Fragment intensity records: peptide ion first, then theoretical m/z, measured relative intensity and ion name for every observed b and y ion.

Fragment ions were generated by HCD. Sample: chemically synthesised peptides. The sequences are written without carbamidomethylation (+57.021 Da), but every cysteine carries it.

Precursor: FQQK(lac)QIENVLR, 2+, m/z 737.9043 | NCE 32
175.119 44.2 (y1),
276.134 100.0 (b2),
288.203 34.8 (y2),
372.224 38.9 (y6(2+)),
387.271 11.7 (y3),
404.193 28.6 (b3),
436.253 2.3 (y7(2+)),
501.314 35.8 (y4),
536.311 6.0 (y8(2+)),
600.341 10.3 (y9(2+)),
604.309 14.9 (b4),
630.357 61.2 (y5),
664.370 0.5 (y10(2+)),
732.367 8.6 (b5),
743.441 68.0 (y6),
845.452 2.8 (b6),
871.500 80.2 (y7),
1071.616 70.0 (y8),
1088.537 1.2 (b8),
1187.605 0.7 (b9),
1199.674 84.3 (y9),
1300.690 0.3 (b10),
1327.733 0.6 (y10)

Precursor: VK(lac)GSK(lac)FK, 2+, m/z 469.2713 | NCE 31
147.113 8.4 (y1),
291.168 0.2 (y4(2+)),
294.181 11.4 (y2),
300.192 17.6 (b2),
357.213 2.5 (b3),
419.737 27.5 (y6(2+)),
444.245 0.5 (b4),
494.297 4.2 (y3),
581.329 5.7 (y4),
638.351 100.0 (y5),
644.361 0.3 (b5),
791.430 0.6 (b6),
838.467 33.2 (y6)

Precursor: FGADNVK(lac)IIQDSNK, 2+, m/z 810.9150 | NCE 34
147.113 15.8 (y1),
205.097 38.7 (b2),
261.156 15.5 (y2),
276.134 13.8 (b3),
348.188 28.3 (y3),
391.161 20.0 (b4),
463.215 40.5 (y4),
505.204 9.4 (b5),
591.273 44.1 (y5),
604.273 11.8 (b6),
704.357 77.5 (y6),
804.389 6.2 (b7),
817.441 61.1 (y7),
917.473 4.1 (b8),
1017.557 100.0 (y8),
1116.626 24.2 (y9),
1230.669 14.8 (y10),
1345.696 8.5 (y11)

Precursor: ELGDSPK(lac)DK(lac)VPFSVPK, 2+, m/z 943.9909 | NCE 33
147.113 18.2 (y1),
243.134 6.6 (b2),
244.166 100.0 (y2),
300.155 5.2 (b3),
343.234 11.2 (y3),
430.266 7.6 (y4),
577.334 3.5 (y5),
644.861 3.6 (y10(2+)),
674.387 77.7 (y6),
693.387 22.2 (y11(2+)),
736.903 5.6 (y12(2+)),
773.456 8.6 (y7),
914.410 4.0 (b8),
973.572 6.2 (y8),
1088.599 16.9 (y9),
1114.526 4.7 (b9),
1213.595 3.6 (b10),
1288.715 8.8 (y10),
1385.767 24.6 (y11),
1472.800 5.9 (y12)

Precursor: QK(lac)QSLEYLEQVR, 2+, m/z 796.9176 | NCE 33
175.119 28.1 (y1),
274.187 6.6 (y2),
329.182 31.2 (b2),
402.246 19.8 (y3),
457.241 10.3 (b3),
531.289 24.4 (y4),
644.373 26.9 (y5),
807.436 62.9 (y6),
936.479 73.8 (y7),
1049.563 34.1 (y8),
1136.595 100.0 (y9),
1264.653 85.3 (y10),
1464.769 4.8 (y11)

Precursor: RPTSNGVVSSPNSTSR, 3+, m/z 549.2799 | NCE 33
175.119 12.0 (y1),
254.161 3.5 (b2),
262.151 3.7 (y2),
331.167 48.3 (y6(2+)),
363.199 5.5 (y3),
374.683 10.0 (y7(2+)),
442.241 2.7 (b4),
450.231 15.4 (y4),
564.274 18.1 (y5),
613.305 6.4 (b6),
661.326 100.0 (y6),
748.358 35.8 (y7),
835.390 80.2 (y8),
934.459 12.2 (y9)

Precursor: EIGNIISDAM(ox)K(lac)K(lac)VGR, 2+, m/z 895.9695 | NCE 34
175.119 82.4 (y1),
232.140 40.9 (y2),
243.134 39.5 (b2),
300.155 6.5 (b3),
331.209 24.6 (y3),
414.198 31.2 (b4),
527.282 18.6 (b5),
531.325 21.4 (y4),
689.374 30.1 (y11(2+)),
731.441 15.8 (y5),
949.514 26.1 (y7),
1064.541 25.1 (y8),
1151.573 100.0 (y9),
1264.657 84.3 (y10),
1377.741 18.2 (y11),
1548.805 11.1 (y13)

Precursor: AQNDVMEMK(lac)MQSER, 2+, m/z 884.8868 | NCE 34
175.119 37.5 (y1),
200.103 34.6 (b2),
304.162 4.7 (y2),
314.146 8.0 (b3),
391.194 13.4 (y3),
429.173 17.1 (b4),
519.252 15.6 (y4),
650.293 27.5 (y5),
850.409 30.5 (y6),
981.449 35.4 (y7),
1110.492 53.2 (y8),
1241.532 100.0 (y9),
1340.601 19.7 (y10),
1455.628 13.1 (y11),
1569.671 22.1 (y12)

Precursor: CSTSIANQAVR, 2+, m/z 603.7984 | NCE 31
175.119 34.3 (y1),
248.070 42.6 (b2),
274.187 9.9 (y2),
294.167 0.6 (y5(2+)),
345.224 10.1 (y3),
349.118 19.7 (b3),
386.227 3.7 (y7(2+)),
429.743 0.7 (y8(2+)),
436.150 6.3 (b4),
473.283 9.5 (y4),
523.783 0.6 (y10(2+)),
549.234 3.4 (b5),
587.326 30.4 (y5),
620.271 10.7 (b6),
658.363 100.0 (y6),
771.447 44.6 (y7),
858.479 60.4 (y8),
933.409 0.2 (b9),
959.527 65.9 (y9),
1046.559 16.1 (y10)

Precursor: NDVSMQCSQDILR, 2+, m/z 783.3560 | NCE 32
175.119 100.0 (y1),
230.077 77.1 (b2),
288.203 10.8 (y2),
329.146 34.3 (b3),
401.287 11.2 (y3),
416.178 9.4 (b4),
516.314 7.6 (y4),
547.218 2.2 (b5),
575.771 1.6 (y9(2+)),
619.287 0.4 (y10(2+)),
644.373 6.0 (y5),
668.821 2.3 (y11(2+)),
675.277 3.7 (b6),
726.334 4.8 (y12(2+)),
731.405 12.7 (y6),
891.435 24.0 (y7),
1019.494 31.1 (y8),
1150.534 20.3 (y9),
1165.425 1.3 (b10),
1237.566 50.7 (y10),
1336.635 1.7 (y11)

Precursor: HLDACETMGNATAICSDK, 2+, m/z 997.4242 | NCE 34
147.113 22.5 (y1),
251.150 100.0 (b2),
262.140 21.9 (y2),
349.172 34.5 (y3),
366.177 41.3 (b3),
437.214 26.5 (b4),
509.202 96.4 (y4),
597.245 12.2 (b5),
622.286 36.3 (y5),
693.324 33.3 (y6),
726.288 25.8 (b6),
794.371 30.4 (y7),
827.335 15.7 (b7),
865.408 15.0 (y8),
958.376 21.8 (b8),
979.451 10.8 (y9),
1015.397 12.6 (b9),
1036.473 33.1 (y10),
1129.440 20.1 (b10),
1167.513 19.6 (y11),
1200.477 15.8 (b11),
1301.525 10.7 (b12),
1372.562 27.1 (b13),
1485.646 14.9 (b14),
1557.634 12.9 (y14),
1628.671 12.7 (y15),
1743.698 13.5 (y16)

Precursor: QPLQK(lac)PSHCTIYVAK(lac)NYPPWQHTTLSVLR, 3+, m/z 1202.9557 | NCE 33
175.119 20.5 (y1),
288.203 8.5 (y2),
339.203 10.3 (b3),
688.435 9.1 (y6),
717.896 100.0 (y12(2+)),
789.483 16.4 (y7),
926.542 17.4 (y8),
956.507 10.9 (y15(2+)),
1337.732 24.0 (y11),
1434.785 83.7 (y12)